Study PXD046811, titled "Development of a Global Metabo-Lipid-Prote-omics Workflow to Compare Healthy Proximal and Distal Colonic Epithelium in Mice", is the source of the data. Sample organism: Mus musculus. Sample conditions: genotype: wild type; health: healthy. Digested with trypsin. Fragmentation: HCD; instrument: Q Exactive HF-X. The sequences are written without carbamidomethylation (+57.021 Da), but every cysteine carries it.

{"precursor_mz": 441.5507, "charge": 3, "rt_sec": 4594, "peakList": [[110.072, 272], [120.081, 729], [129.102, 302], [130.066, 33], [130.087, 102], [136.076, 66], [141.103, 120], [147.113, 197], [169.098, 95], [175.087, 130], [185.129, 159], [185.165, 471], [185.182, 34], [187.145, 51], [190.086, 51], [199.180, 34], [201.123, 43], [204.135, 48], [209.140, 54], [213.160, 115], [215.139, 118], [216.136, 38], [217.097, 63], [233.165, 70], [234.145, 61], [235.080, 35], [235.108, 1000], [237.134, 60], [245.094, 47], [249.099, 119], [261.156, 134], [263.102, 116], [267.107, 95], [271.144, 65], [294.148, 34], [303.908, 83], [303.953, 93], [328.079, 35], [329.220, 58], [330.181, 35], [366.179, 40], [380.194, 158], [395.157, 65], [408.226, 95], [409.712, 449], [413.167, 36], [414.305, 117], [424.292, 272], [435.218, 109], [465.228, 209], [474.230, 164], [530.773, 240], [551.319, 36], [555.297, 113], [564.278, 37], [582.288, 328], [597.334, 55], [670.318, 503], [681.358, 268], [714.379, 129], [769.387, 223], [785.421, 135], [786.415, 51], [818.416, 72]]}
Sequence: DFIEHVFSNSK
Reliability: 99%
PTMs: none
Monoisotopic mass: 1321.6303 Da
Mass error: +0.0 ppm
Protein match: Beta-1,3-galactosyl-O-glycosyl-glycoprotein beta-1,6-N-acetylglucosaminyltransferase 3 (Gcnt3, Q5JCT0)
Location: 303-313
Neutral mass: 1321.630 Da
Stretches of unproven order: D1-F2, S8-N9
Peaks accounted for:
* 235.108 = a2
* 120.081 = immonium F
* 409.712 = y7^2+
* 582.288 = y5
* 129.102 = y1-H2O
* 110.072 = immonium H
* 681.358 = y6
* 530.773 = y9^2+
* 465.228 = y8-H2O^2+
* 147.113 = y1
* 474.230 = y8^2+
* 380.194 = internal-IEH
* 249.099 = internal-EH-H2O
* 263.102 = b2
* 435.218 = y4
* 130.087 = y1-NH3
* 267.107 = internal-EH
* 818.416 = y7
* 234.145 = y2
* 237.134 = internal-HV
* 209.140 = internal-HV-CO
* 245.094 = b2-H2O
* 366.179 = internal-EHV
* 216.136 = y2-H2O
* 564.278 = y5-H2O
* 330.181 = y3-H2O